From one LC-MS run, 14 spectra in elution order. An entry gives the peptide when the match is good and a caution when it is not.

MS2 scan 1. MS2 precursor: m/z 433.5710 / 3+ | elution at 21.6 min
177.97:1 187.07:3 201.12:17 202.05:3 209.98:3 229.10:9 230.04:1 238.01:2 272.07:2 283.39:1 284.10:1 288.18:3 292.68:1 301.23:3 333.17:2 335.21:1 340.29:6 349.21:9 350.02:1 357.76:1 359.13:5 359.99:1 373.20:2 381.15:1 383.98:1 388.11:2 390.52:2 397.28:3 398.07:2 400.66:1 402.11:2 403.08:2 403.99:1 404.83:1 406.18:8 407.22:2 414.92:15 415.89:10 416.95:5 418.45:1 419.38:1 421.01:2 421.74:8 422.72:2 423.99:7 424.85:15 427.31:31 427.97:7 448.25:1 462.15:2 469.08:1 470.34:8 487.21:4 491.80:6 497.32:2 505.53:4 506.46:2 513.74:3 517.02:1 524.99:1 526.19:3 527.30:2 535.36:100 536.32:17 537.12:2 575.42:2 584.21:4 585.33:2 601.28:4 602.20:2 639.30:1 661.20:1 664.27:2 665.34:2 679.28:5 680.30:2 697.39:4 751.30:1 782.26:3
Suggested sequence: RPGSVSLNQSPR isolated at M+1
How sure: 0.99
Matched intensity: 17%
Matched peaks: [(272.07, "y2"), (359.13, "y3"), (487.21, "y4"), (601.28, "y5"), (697.39, "b7"), (349.21, "b7++"), (406.18, "b8++"), (427.31, "precursor-H2O+++"), (359.99, "y3 isotope"), (602.20, "y5 isotope")]

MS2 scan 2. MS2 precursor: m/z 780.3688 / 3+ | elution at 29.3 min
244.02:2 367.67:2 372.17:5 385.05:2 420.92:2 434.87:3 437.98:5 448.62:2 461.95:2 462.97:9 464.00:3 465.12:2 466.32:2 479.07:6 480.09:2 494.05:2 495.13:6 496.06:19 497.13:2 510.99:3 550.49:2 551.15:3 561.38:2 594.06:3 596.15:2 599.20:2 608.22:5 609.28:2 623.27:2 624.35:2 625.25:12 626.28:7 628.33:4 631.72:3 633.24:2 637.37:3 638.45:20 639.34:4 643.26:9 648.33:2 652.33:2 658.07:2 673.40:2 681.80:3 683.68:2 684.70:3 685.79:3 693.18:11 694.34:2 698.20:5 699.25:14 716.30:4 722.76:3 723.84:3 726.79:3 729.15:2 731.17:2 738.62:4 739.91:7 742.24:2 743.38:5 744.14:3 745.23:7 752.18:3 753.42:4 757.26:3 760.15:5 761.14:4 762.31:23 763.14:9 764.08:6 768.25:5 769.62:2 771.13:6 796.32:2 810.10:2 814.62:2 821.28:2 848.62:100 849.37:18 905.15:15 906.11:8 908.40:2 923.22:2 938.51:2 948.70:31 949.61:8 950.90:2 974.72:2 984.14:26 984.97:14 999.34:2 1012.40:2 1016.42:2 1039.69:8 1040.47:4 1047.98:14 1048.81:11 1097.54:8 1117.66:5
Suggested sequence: NEQASIPEGEGDQSQAPERPAK isolated at M+1
How sure: 0.90
Matched intensity: 36%
Matched peaks: [(848.62, "y16++"), (905.15, "y17++"), (948.70, "y18++"), (984.14, "y19++"), (1047.98, "y20++"), (699.25, "y20+++"), (372.17, "b3"), (643.26, "b6"), (625.25, "b6-H2O")]

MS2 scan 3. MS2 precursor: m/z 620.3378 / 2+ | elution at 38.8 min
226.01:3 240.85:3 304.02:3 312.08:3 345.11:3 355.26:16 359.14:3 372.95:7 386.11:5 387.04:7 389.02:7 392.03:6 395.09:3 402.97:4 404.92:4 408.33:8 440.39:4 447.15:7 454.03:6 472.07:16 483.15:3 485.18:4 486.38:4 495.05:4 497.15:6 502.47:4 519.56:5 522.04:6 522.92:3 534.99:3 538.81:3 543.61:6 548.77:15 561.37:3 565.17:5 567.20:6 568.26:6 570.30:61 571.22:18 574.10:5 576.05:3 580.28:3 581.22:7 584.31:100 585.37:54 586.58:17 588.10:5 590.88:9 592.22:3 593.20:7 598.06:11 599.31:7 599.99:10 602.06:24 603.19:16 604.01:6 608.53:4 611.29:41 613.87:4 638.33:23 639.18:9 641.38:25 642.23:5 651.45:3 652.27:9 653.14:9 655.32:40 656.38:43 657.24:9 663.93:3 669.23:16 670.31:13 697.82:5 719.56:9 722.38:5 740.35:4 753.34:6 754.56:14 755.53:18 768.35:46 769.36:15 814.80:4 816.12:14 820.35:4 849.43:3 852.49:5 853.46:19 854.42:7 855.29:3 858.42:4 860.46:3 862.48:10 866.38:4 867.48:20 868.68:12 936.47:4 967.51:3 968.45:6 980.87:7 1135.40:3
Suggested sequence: N[Deamidated]GTVVLAPTNPR
How sure: 0.95
Matched intensity: 38%
Matched peaks: [(386.11, "y3"), (584.31, "y5"), (655.32, "y6"), (768.35, "y7"), (867.48, "y8"), (472.07, "b5"), (656.38, "b7"), (753.34, "b8"), (968.45, "b10"), (849.43, "y8-H2O"), (355.26, "b4-H2O"), (568.26, "b6-NH3"), (345.11, "a4"), (638.33, "b7-H2O or y6-NH3"), (611.29, "precursor-H2O++"), (657.24, "b7 isotope"), (769.36, "y7 isotope"), (868.68, "y8 isotope")]

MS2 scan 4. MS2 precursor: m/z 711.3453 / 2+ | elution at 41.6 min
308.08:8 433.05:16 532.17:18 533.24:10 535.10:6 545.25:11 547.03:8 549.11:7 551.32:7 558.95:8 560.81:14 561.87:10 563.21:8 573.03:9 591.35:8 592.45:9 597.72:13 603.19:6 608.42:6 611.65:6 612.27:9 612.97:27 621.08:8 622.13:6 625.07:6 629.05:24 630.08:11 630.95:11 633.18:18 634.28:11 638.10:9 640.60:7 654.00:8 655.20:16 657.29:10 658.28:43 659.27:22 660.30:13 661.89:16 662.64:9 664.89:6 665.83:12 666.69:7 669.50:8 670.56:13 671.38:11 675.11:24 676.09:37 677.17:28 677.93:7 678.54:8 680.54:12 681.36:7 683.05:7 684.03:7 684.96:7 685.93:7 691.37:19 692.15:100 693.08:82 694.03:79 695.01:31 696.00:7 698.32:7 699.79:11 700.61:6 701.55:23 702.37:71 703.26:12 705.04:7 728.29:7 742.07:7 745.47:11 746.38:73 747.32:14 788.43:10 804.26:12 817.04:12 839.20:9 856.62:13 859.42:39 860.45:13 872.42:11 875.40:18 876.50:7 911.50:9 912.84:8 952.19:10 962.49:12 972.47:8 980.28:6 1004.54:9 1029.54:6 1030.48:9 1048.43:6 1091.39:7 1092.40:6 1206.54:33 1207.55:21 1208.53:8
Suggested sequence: SSEEEIEAEAKAK isolated at M+1
How sure: 0.80
Matched peaks: [(746.38, "y7"), (859.42, "y8"), (433.05, "b4"), (804.26, "b7"), (875.40, "b8"), (728.29, "y7-H2O"), (657.29, "b6-H2O"), (747.32, "y7 isotope"), (860.45, "y8 isotope"), (876.50, "b8 isotope")]

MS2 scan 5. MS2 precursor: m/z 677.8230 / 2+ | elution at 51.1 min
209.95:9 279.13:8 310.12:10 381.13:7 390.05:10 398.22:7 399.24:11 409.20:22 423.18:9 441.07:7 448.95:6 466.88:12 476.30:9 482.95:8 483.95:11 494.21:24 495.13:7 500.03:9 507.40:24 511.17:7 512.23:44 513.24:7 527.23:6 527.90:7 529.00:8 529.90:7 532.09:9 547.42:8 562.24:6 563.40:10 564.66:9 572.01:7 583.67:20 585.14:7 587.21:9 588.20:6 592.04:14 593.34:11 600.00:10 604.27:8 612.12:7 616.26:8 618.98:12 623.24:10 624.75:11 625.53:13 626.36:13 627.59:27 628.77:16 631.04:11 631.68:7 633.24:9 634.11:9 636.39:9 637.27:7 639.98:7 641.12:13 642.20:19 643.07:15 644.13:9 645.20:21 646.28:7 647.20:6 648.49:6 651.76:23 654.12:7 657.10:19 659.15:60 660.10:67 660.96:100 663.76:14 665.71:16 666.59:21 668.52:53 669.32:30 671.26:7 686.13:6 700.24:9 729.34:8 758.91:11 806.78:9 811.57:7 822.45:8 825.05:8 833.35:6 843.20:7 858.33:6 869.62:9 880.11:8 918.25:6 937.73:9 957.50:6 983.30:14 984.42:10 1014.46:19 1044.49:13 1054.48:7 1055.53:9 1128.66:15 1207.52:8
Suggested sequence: GIEADNMEALYK isolated at M+1
How sure: 0.90
Matched intensity: 14%
Matched peaks: [(310.12, "y2"), (423.18, "y3"), (494.21, "y4"), (623.24, "y5"), (983.30, "y8"), (1054.48, "y9"), (527.90, "y9++"), (1044.49, "b10"), (1207.52, "b11"), (476.30, "y4-H2O"), (843.20, "b8-NH3"), (668.52, "precursor-H2O++"), (495.13, "y4 isotope"), (984.42, "y8 isotope")]

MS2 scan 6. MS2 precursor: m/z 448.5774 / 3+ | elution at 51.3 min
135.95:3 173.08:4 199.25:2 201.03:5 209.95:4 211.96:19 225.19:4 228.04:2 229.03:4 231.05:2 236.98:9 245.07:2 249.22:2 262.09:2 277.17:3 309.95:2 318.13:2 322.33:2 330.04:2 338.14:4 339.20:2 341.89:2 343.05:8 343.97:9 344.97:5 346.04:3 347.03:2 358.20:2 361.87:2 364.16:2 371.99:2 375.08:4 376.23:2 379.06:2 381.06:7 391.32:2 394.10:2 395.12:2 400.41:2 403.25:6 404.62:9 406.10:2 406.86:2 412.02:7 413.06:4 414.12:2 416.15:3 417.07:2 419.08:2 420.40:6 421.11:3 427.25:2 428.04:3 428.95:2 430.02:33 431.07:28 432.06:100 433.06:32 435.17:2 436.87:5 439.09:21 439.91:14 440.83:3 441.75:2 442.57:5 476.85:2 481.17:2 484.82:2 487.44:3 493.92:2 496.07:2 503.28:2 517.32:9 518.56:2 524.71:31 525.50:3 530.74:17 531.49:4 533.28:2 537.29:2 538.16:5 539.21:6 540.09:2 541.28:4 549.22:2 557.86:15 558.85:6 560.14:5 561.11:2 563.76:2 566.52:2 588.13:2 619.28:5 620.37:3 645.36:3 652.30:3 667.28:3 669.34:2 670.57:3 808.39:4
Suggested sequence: VEPLVNMGQISR isolated at M+1
How sure: 0.90
Matched intensity: 8%
Matched peaks: [(503.28, "y4"), (557.86, "y10++"), (229.03, "b2"), (439.09, "b4"), (652.30, "b6")]

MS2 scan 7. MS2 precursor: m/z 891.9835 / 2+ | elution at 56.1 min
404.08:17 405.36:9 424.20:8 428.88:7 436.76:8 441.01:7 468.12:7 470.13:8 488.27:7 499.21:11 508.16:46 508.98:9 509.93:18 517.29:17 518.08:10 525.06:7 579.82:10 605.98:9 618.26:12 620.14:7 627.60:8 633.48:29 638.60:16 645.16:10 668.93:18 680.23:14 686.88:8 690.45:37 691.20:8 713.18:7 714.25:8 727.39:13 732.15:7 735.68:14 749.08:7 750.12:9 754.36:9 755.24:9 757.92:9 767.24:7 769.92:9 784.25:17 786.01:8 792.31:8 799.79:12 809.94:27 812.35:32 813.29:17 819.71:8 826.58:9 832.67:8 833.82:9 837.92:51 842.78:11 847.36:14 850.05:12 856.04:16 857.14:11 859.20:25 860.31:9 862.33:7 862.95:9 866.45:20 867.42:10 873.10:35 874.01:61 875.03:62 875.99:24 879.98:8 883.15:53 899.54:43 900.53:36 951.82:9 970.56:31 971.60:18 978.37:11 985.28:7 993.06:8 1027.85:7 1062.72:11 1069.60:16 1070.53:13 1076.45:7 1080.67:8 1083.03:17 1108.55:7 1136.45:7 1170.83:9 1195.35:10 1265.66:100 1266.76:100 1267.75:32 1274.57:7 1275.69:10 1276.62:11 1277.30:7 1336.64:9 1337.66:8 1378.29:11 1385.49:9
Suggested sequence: GGEAMAPVVAPTGGTVLVR isolated at M+1
How sure: 0.90
Matched intensity: 29%
Matched peaks: [(899.54, "y9"), (970.56, "y10"), (1069.60, "y11"), (1265.66, "y13"), (633.48, "y13++"), (1336.64, "y14"), (668.93, "y14++"), (769.92, "y16++"), (862.95, "y18++"), (517.29, "b6"), (713.18, "b8"), (812.35, "b9"), (499.21, "b6-H2O"), (813.29, "b9 isotope"), (971.60, "y10 isotope"), (1070.53, "y11 isotope"), (1266.76, "y13 isotope"), (1337.66, "y14 isotope")]

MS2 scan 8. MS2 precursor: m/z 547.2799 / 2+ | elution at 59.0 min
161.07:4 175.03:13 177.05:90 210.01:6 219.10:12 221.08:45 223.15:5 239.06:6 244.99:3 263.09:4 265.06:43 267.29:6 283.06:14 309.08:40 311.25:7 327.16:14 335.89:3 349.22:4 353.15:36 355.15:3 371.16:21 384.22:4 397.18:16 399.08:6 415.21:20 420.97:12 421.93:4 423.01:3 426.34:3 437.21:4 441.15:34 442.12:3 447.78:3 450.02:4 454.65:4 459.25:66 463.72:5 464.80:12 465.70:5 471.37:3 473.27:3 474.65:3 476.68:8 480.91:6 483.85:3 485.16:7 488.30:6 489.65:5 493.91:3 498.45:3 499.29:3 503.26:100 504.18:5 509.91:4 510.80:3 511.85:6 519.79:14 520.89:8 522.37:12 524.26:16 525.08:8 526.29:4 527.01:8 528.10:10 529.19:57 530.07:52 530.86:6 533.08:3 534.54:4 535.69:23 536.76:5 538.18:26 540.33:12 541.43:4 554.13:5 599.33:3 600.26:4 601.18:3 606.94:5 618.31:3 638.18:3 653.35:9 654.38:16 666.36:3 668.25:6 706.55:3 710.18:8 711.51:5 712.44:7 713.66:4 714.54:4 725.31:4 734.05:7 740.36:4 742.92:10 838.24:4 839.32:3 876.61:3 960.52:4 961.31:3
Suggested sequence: AIAGAGVLSGYD
How sure: 0.50
Matched peaks: [(554.13, "y5"), (384.22, "b5"), (540.33, "b7"), (740.36, "b9"), (960.52, "b11"), (522.37, "b7-H2O"), (441.15, "y4 or b6"), (653.35, "y6 or b8"), (538.18, "precursor-H2O++"), (541.43, "b7 isotope")]

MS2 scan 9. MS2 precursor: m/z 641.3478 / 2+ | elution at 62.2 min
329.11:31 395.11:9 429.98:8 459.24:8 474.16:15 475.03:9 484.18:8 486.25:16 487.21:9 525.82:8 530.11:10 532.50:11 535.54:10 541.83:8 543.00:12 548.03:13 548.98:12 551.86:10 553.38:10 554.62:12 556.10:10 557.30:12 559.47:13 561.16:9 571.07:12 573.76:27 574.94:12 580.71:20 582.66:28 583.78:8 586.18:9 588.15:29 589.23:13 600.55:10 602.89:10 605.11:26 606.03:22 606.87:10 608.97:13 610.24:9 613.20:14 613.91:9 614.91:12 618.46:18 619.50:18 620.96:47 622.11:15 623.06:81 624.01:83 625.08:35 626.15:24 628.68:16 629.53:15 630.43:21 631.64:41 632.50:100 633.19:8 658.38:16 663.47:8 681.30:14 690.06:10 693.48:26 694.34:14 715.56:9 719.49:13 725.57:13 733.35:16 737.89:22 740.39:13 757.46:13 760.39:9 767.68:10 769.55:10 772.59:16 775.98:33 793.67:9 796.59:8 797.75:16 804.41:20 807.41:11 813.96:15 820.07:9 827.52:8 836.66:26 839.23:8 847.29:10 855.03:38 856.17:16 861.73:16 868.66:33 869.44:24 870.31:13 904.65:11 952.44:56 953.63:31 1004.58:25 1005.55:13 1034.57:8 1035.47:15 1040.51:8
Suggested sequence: QSLPPGLNVQEV isolated at M+1
How sure: 0.85
Matched intensity: 15%
Matched peaks: [(474.16, "y4"), (588.15, "y5"), (952.44, "y9"), (329.11, "b3"), (693.48, "b7"), (807.41, "b8"), (1034.57, "b10"), (631.64, "precursor-H2O++"), (589.23, "y5 isotope"), (694.34, "b7 isotope"), (953.63, "y9 isotope")]

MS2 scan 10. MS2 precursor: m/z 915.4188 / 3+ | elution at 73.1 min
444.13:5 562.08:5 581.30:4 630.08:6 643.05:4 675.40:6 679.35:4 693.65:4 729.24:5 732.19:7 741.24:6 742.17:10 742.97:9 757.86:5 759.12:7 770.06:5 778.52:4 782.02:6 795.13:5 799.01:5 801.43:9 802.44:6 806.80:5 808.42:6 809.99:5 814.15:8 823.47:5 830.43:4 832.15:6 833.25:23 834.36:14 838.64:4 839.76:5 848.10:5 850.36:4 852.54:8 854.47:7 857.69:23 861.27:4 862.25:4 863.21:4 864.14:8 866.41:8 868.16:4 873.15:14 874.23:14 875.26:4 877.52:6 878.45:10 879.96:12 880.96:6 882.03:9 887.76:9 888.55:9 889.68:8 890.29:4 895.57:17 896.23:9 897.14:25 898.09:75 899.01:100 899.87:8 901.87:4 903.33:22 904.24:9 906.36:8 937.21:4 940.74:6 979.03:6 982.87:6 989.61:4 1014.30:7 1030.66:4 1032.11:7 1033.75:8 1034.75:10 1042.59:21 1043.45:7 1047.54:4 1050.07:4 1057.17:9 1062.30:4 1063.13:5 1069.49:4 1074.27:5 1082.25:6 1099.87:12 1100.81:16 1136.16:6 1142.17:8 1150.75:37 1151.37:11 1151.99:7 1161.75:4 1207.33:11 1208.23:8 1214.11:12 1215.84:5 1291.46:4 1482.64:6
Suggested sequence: GDSALTDGFSQGVDLVGGYYDAGDHVK isolated at M+1
How sure: 0.85
Matched intensity: 17%
Matched peaks: [(741.24, "y7"), (833.25, "y16++"), (897.14, "y17++"), (1042.59, "y20++"), (1099.87, "y21++"), (1150.75, "y22++"), (1207.33, "y23++"), (896.23, "y26+++"), (444.13, "b5"), (864.14, "b9"), (801.43, "b17-H2O++")]

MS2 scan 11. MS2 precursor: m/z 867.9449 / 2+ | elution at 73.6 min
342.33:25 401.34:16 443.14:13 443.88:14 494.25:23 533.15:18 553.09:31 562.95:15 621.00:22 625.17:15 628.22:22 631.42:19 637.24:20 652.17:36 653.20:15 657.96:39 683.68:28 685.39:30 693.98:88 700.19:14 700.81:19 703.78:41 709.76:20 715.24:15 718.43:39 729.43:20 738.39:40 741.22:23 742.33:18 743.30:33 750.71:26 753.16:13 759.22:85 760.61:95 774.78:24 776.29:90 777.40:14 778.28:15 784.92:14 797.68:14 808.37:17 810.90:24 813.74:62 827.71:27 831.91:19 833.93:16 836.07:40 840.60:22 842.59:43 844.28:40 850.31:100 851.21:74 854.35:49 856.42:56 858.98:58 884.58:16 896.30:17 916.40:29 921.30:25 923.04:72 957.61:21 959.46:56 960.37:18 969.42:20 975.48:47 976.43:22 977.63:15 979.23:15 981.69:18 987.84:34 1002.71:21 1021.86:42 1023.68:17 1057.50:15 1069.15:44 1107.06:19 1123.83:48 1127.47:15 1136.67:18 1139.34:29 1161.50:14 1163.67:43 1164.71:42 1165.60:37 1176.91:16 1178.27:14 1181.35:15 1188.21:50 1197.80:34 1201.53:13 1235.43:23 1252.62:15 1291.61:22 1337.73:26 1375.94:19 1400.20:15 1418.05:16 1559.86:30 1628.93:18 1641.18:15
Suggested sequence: TILDGAGMPLLTM[Oxidation]QEK isolated at M+1
How sure: 0.99
Matched intensity: 19%
Matched peaks: [(652.17, "y5"), (975.48, "y8"), (1163.67, "y10"), (1291.61, "y12"), (703.78, "y13++"), (760.61, "y14++"), (443.14, "b4"), (628.22, "b7"), (759.22, "b8"), (856.42, "b9"), (969.42, "b10"), (533.15, "y4-H2O"), (741.22, "b8-H2O"), (653.20, "y5 isotope"), (976.43, "y8 isotope")]

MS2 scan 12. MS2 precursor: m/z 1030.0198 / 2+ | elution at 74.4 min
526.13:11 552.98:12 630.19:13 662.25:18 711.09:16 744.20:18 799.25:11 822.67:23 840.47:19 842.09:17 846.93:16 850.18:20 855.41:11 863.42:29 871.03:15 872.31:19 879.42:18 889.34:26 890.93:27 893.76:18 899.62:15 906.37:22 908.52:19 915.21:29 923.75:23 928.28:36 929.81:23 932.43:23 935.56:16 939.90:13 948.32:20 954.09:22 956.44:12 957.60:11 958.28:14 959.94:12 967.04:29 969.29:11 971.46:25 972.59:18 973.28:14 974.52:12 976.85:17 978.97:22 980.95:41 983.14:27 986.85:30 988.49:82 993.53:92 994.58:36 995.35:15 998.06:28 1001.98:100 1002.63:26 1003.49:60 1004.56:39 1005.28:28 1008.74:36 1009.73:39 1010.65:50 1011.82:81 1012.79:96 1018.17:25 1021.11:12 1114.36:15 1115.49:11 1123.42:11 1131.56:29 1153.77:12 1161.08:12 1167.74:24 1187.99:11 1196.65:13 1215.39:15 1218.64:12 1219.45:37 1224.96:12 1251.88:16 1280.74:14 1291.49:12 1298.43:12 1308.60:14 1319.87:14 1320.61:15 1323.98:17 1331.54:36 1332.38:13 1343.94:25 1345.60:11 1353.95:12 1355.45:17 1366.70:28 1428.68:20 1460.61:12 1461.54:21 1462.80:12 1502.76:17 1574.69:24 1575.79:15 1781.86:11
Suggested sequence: WGGALLELSQMQNGPESLK isolated at M+1
How sure: 0.90
Matched intensity: 14%
Matched peaks: [(630.19, "y6"), (744.20, "y7"), (872.31, "y8"), (1003.49, "y9"), (1131.56, "y10"), (1218.64, "y11"), (1331.54, "y12"), (1460.61, "y13"), (879.42, "y16++"), (840.47, "b8"), (1428.68, "b13"), (855.41, "y8-NH3"), (1781.86, "b17-NH3"), (1004.56, "y9 isotope"), (1332.38, "y12 isotope")]

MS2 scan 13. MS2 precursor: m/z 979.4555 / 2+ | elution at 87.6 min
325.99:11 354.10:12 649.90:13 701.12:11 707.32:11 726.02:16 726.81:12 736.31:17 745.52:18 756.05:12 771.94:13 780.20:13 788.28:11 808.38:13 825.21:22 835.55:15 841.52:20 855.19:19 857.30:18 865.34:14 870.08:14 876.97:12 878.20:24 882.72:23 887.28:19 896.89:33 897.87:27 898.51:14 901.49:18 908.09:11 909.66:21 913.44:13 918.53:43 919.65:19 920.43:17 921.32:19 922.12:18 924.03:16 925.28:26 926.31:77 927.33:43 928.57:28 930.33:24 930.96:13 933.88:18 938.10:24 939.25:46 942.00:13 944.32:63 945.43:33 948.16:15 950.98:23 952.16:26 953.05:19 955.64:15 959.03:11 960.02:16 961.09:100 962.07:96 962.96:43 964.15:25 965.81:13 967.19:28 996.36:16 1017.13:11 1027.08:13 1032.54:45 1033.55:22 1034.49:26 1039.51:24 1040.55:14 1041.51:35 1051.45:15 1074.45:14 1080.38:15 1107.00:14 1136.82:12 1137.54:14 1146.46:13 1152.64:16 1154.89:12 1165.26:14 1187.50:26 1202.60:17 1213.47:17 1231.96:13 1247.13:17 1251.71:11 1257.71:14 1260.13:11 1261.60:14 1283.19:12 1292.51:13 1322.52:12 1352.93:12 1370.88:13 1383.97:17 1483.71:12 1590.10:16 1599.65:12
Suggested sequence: LTDEEIAFIAESAANYSN
How sure: 0.45
Matched peaks: [(855.19, "y8"), (926.31, "y9"), (1039.51, "y10"), (1257.71, "y12"), (1032.54, "b9"), (901.49, "b8-H2O"), (927.33, "y9 isotope"), (1033.55, "b9 isotope"), (1040.55, "y10 isotope")]

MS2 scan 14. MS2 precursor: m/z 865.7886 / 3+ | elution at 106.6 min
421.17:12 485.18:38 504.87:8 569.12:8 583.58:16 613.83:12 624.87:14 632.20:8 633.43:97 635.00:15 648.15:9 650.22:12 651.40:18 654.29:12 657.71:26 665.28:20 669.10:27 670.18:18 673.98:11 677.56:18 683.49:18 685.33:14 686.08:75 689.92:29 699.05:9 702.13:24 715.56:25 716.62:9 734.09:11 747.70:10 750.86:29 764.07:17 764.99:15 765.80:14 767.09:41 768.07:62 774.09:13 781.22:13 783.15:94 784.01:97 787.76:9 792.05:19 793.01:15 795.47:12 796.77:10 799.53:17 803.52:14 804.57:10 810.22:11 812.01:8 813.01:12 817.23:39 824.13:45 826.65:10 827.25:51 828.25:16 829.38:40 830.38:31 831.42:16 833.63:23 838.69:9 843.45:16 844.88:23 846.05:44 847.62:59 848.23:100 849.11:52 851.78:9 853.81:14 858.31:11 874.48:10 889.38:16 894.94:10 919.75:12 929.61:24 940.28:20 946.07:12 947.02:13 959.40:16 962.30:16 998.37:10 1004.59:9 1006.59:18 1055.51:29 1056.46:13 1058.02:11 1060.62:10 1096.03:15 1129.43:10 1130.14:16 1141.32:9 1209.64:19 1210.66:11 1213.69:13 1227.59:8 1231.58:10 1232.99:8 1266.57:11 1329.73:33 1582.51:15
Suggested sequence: SFGIDALLGADLGVPELENVVFYR isolated at M+1
How sure: 0.85
Matched intensity: 17%
Matched peaks: [(485.18, "y3"), (633.43, "y10++"), (768.07, "y13++"), (889.38, "y16++"), (946.07, "y17++"), (817.23, "b8"), (874.48, "b9"), (1060.62, "b11"), (1329.73, "b14"), (1055.51, "b21++"), (665.28, "b14++ or y5-H2O")]

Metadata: Cleaved with trypsin. Fragmentation was carried out by CID. Fragment masses are of low resolution, good to about 0.5 m/z.